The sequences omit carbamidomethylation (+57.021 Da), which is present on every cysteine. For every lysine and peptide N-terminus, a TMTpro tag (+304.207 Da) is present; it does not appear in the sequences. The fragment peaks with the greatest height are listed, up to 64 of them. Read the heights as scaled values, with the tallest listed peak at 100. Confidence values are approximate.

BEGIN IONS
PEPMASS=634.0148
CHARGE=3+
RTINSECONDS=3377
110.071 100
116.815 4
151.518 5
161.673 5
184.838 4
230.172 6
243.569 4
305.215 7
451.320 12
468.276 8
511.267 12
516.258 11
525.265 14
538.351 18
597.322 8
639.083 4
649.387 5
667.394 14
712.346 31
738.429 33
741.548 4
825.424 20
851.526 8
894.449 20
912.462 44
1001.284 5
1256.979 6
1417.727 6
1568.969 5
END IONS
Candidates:
1. YEDLSHLAESK: secure
Elemental formula: C72[13C]14H136N16[15N]4O27
Mass error: -0.5 ppm
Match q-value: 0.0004
Precursor neutral mass: 1899.023 Da
Assigned peaks:
110.071 H immonium
912.462 b5
738.429 y4
712.346 b3
825.424 b4
894.449 b5-H2O
538.351 y2
667.394 y3
525.265 b6 2+
451.320 y1
516.258 b6-H2O 2+
851.526 y5
597.322 b2
468.276 b1
305.215 cleaved tag
649.387 y3-H2O

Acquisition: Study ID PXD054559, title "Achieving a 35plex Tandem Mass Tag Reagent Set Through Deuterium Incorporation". Sample organism: Homo sapiens. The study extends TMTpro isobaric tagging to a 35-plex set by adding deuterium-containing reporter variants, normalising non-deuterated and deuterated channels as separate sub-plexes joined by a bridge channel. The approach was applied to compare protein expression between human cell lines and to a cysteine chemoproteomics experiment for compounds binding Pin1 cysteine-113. Experimental condition: material: cells. Proteins were subjected to digestion with trypsin. How were the ions fragmented? By HCD.